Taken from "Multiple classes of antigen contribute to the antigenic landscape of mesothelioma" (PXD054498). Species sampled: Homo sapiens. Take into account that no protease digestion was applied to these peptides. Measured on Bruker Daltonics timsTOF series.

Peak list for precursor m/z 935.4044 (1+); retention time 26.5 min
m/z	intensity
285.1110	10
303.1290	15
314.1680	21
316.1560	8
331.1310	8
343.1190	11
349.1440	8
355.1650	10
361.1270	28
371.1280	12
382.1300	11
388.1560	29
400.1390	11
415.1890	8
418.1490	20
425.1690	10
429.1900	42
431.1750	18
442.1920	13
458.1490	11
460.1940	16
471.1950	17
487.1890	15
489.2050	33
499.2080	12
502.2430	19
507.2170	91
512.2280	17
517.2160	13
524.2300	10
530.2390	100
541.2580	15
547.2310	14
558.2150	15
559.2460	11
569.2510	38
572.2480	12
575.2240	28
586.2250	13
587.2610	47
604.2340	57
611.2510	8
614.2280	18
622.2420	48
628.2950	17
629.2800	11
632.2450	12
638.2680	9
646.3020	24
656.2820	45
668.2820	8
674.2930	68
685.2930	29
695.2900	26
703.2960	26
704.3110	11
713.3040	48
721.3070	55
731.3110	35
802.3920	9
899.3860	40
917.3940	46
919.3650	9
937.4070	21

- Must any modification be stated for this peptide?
  None to report.

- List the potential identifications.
  DVVDTGSGW
Confidence: 99%

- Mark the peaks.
  303.1290 internal-TGSG
314.1680 b3
331.1310 y3-H2O
349.1440 y3
361.1270 internal-DTGS
388.1560 y4-H2O
429.1900 b4
489.2050 y5-H2O
502.2430 a5
507.2170 y5
512.2280 b5-H2O
530.2390 b5
569.2510 b6-H2O
587.2610 b6
604.2340 y6-H2O
622.2420 y6
646.3020 a7
656.2820 b7-H2O
674.2930 b7
703.2960 y7-H2O
704.3110 y7-H2O M+1
713.3040 b8-H2O
721.3070 y7
731.3110 b8
917.3940 prec-H2O

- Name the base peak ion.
  m/z 530.2390: b5, the first 5 residues (DVVDT), charge 1+.